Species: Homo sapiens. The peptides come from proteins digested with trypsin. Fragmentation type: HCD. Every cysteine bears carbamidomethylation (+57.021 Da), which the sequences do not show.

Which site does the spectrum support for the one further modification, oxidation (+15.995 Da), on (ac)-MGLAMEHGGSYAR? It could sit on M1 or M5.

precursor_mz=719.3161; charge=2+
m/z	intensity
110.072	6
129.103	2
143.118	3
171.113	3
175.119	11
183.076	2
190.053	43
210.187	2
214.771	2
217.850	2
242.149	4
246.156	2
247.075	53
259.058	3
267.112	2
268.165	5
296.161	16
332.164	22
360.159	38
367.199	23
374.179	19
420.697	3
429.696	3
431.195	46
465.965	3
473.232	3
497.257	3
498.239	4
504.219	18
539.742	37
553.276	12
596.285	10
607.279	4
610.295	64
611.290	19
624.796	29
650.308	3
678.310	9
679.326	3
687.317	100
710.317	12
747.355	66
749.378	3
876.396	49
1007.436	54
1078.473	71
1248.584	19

The signal assigned to b2 at 247.075, y9 at 1007.436 and y10 at 1078.473 is compatible with M1 and not with M5. So it is M1: (ac)-M(ox)GLAMEHGGSYAR.

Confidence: 99%
Identified fragments:
| m/z | ion |
|---|---|
| 110.072 | imm H |
| 143.118 | internal-GL-CO |
| 171.113 | internal-GL |
| 175.119 | y1 |
| 183.076 | b2-CH4SO |
| 190.053 | b1 |
| 242.149 | internal-GLA |
| 246.156 | y2 |
| 247.075 | b2 |
| 296.161 | b3-CH4SO |
| 332.164 | a3 |
| 360.159 | b3 |
| 367.199 | b4-CH4SO |
| 374.179 | y7(2+) |
| 429.696 | y8-H2O(2+) |
| 431.195 | b4 |
| 498.239 | b5-CH4SO |
| 504.219 | y9(2+) |
| 539.742 | y10(2+) |
| 553.276 | y5 |
| 596.285 | y11(2+) |
| 610.295 | y6 |
| 624.796 | y12(2+) |
| 687.317 | precursor-CH4SO(2+) |
| 710.317 | precursor-H2O(2+) |
| 747.355 | y7 |
| 876.396 | y8 |
| 1007.436 | y9 |
| 1078.473 | y10 |
| 1248.584 | y12 |